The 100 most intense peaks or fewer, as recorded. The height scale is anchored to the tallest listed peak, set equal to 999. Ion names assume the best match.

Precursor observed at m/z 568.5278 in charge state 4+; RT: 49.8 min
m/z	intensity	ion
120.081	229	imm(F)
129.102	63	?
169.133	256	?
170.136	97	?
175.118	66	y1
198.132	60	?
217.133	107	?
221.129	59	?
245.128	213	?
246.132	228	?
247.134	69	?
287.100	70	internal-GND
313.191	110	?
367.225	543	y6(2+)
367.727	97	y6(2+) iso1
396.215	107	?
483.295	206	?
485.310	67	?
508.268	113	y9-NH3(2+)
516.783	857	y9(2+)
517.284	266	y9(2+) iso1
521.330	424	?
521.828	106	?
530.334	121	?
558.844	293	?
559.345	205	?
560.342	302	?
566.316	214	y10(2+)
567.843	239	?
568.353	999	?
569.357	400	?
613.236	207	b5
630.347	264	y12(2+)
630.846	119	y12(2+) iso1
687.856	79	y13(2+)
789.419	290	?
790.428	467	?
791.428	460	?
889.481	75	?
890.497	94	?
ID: NM(+15.99)HDVIGNDGAVPSDFRALAR
Match confidence: 90%
Modifications: oxidation on M2
Chemical formula: C95H151N31O32S
Theoretical neutral mass: 2270.0862 Da
Mass error: -1.8 ppm
Bond coverage: 7 of 20
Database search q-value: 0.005
From protein: Thioredoxin reductase, putative (AFUA_5G03540, Q4WEM5)
Protein positions: 67-87
Measured neutral mass: 2270.082 Da

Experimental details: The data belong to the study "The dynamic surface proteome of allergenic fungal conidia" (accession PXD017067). Peptides were generated by digestion with trypsin. Instrument of acquisition: Q Exactive.